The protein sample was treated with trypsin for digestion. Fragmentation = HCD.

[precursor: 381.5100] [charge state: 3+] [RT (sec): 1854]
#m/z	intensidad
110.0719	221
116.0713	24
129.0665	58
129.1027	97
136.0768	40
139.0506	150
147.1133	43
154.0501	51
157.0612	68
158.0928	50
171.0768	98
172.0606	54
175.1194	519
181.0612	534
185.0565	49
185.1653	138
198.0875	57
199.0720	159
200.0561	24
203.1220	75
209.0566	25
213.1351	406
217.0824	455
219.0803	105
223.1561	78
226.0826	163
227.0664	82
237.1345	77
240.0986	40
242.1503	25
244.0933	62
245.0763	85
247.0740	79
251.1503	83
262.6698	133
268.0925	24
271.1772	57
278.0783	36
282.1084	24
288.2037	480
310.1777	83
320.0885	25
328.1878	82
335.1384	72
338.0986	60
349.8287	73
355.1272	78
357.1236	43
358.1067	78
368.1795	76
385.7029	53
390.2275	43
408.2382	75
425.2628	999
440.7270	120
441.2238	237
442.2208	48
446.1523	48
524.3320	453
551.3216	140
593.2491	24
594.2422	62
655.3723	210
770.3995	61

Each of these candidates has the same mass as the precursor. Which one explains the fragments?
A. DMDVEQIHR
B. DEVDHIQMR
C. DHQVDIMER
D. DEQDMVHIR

D fits best.

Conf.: probable, 90%
Fragment annotation:
175.12,y1
288.20,y2
425.26,y3
213.14,y3++
524.33,y4
262.67,y4++
655.37,y5
328.19,y5++
770.40,y6
385.70,y6++
245.08,b2
158.09,y1-NH3
271.18,y2-NH3
408.24,y3-NH3
440.73,y7-H2O++
441.22,y7-NH3++
227.07,b2-H2O
355.13,b3-H2O
217.08,a2
219.08,int. DM-CO
223.16,int. HI-CO
237.13,int. VH
244.09,int. QD
247.07,int. DM
251.15,int. HI
110.07,immonium H